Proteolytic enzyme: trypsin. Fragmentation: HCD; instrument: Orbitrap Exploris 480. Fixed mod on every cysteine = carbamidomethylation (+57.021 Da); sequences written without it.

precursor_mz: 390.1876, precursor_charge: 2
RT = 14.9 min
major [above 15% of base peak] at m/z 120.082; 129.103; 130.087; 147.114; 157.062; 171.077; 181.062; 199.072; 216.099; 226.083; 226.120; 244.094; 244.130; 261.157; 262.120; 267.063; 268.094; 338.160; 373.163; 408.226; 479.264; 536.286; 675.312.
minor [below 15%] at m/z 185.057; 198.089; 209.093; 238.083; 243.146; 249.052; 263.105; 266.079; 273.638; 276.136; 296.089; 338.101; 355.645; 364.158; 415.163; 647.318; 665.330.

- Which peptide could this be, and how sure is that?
  NEGAFNK, probability 99%

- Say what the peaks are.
  m/z 120.082: imm F
m/z 129.103: y1-H2O
m/z 130.087: y1-NH3
m/z 147.114: y1
m/z 216.099: a2
m/z 226.083: b2-H2O
m/z 243.146: y2-H2O
m/z 244.094: b2
m/z 244.130: y2-NH3
m/z 261.157: y2
m/z 262.120: internal FN
m/z 276.136: internal GAF
m/z 408.226: y3
m/z 479.264: y4
m/z 536.286: y5
m/z 647.318: y6-H2O
m/z 665.330: y6

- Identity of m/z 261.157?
  The annotation at m/z 261.157 is y2, which stands for the last 2 residues (NK), charge 1+.

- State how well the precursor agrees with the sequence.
  m/z calculated: 390.1878. Resulting error: -0.4 ppm.

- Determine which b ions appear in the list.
  b2.